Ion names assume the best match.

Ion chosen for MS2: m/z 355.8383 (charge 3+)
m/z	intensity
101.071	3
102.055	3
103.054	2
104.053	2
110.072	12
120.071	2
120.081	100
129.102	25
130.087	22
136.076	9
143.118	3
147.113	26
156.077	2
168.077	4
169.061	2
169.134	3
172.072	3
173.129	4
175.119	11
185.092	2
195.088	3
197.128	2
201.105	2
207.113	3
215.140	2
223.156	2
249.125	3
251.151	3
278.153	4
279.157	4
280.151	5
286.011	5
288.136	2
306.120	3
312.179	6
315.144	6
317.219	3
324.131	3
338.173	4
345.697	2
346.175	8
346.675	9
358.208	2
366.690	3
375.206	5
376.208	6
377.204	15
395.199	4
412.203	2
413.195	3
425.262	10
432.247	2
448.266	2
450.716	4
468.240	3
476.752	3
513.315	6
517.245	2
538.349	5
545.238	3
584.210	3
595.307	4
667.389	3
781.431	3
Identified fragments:
y1: 147.113
y3: 317.219
y4: 432.247
y5: 595.307
y6^2: 366.690
y7^2: 395.199
y1-18: 129.102
y1-17: 130.087
y8-18^2: 450.716
a2: 249.125
int. GH: 195.088
int. EGH-18: 306.120
int. EGH: 324.131
immonium E: 102.055
immonium H: 110.072
immonium F: 120.081
immonium Y: 136.076
Best candidate: FEGHYDGLK
Match confidence: 99%
Alternatives: none
Chemical formula: C49H68N12O15 | Calculated mass: 1064.4927 Da | Precursor mass error: +0.3 ppm | Share of listed intensity explained: 54% | Neutral mass: 1064.493 Da | Residues the ladder does not order: F1-E2, G7-L8

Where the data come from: Proteolytic enzyme: trypsin. Precursor fragmentation: HCD.